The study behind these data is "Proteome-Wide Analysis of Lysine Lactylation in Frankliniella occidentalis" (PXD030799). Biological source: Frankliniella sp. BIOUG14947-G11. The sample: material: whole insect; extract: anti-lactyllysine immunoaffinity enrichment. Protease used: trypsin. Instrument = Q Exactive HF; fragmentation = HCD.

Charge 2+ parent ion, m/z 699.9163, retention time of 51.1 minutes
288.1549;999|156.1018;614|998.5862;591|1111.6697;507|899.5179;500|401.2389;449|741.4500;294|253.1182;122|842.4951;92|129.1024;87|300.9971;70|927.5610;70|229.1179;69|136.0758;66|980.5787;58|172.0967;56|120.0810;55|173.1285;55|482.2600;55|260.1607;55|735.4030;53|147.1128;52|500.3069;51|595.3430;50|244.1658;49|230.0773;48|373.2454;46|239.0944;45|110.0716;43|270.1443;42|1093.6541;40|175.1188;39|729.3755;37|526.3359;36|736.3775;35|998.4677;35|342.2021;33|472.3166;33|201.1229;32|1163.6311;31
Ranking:
- SK[Lactyl]IVGTPAAELLK	90%
PTMs: lactylation on K2
Molecular formula: C63H111N15O20
Calculated mass: 1397.8130 Da
Mass error: +3.6 ppm
Intensity explained: 70%
Backbone bonds with an ion: 6 of 12
Precursor neutral mass: 1397.818 Da
Fragment annotation: 129.1024 y1-H2O | 147.1128 y1 | 260.1607 a2 | 270.1443 b2-H2O | 288.1549 b2 | 373.2454 a3 | 401.2389 b3 | 482.2600 int(PAAEL) | 500.3069 b4 | 595.3430 int(PAAELL) | 741.4500 y7 | 842.4951 y8 | 899.5179 y9 | 980.5787 y10-H2O | 998.5862 y10 | 1093.6541 y11-H2O | 1111.6697 y11